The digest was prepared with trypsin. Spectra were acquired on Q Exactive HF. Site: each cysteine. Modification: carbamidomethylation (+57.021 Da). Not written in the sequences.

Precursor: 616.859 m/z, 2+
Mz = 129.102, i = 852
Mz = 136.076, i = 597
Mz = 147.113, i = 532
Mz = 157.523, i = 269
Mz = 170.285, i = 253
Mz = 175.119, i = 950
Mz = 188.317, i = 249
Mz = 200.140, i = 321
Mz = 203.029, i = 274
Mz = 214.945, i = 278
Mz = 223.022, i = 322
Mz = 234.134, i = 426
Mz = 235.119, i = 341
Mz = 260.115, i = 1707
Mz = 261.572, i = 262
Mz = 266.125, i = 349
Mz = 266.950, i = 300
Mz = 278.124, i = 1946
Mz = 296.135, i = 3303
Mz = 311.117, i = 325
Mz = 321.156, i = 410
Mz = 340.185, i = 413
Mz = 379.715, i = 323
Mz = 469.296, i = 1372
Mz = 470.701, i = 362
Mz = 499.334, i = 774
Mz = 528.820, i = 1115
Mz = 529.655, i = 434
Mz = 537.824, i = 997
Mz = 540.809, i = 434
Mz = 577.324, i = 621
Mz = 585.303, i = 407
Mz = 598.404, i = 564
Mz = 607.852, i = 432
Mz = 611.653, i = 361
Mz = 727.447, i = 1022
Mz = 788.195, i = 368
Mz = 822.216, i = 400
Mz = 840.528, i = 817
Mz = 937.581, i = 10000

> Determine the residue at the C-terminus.
Arginine, R.

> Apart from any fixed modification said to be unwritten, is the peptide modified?
No modification to report.

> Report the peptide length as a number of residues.
11 amino acid residues.

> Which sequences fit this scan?
ASHPIEVPVKR 0.99

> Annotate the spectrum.
y1 at 175.119, internal HP at 235.119, b3-H2O at 278.124, b3 at 296.135, internal PIE at 340.185, y8++ at 469.296, y4 at 499.334, y9-H2O++ at 528.820, y9++ at 537.824, y5 at 598.404, prec-H2O++ at 607.852, y6 at 727.447, y7 at 840.528, y8 at 937.581

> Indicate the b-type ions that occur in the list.
b3.

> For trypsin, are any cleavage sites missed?
1, located after K10.

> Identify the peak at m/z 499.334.
At m/z 499.334 the ion is y4, which denotes the last 4 residues (PVKR), charge 1+.